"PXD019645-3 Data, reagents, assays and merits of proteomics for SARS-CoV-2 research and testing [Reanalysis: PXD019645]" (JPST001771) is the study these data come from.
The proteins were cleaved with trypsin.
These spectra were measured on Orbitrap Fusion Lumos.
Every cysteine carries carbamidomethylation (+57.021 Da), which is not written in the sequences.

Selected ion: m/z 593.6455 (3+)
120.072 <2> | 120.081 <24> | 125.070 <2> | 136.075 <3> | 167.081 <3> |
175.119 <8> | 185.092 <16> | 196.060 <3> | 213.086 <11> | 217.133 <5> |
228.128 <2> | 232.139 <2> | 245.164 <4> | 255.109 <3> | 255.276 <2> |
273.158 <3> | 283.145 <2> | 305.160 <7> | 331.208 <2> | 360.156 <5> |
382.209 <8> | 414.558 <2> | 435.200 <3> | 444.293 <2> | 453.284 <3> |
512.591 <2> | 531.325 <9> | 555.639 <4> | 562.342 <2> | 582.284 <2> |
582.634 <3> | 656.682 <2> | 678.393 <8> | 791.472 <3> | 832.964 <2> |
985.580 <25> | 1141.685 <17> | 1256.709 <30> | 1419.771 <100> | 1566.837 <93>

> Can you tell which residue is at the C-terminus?
R, that is, arginine.

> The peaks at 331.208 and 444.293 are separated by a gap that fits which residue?
A residue mass of 113.084, that of leucine or isoleucine (L/I), matches the observed gap of 113.085.

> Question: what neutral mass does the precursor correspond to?
With 1.00728 as the proton mass, (m/z − 1.00728) × 3 = 1777.915 Da.

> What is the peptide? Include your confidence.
{"DPFYDRPPLFSLVGR": 0.99}

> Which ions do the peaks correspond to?
120.081 is imm F, 136.075 is imm Y, 175.119 is y1, 185.092 is a2, 213.086 is b2, 232.139 is y2, 331.208 is y3, 360.156 is b3, 435.200 is internal YDR, 444.293 is y4, 531.325 is y5, 562.342 is y10-H2O^2, 678.393 is y6, 791.472 is y7, 985.580 is y9, 1141.685 is y10, 1256.709 is y11, 1419.771 is y12, 1566.837 is y13

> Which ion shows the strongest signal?
m/z 1419.771 is labelled y12, which refers to the last 12 residues (YDRPPLFSLVGR), charge 1+.

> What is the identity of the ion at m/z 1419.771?
m/z 1419.771, ion y12, the last 12 residues (YDRPPLFSLVGR), charge 1+.

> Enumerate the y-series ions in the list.
y1, y2, y3, y4, y5, y6, y7, y9, y10, y11, y12 and y13.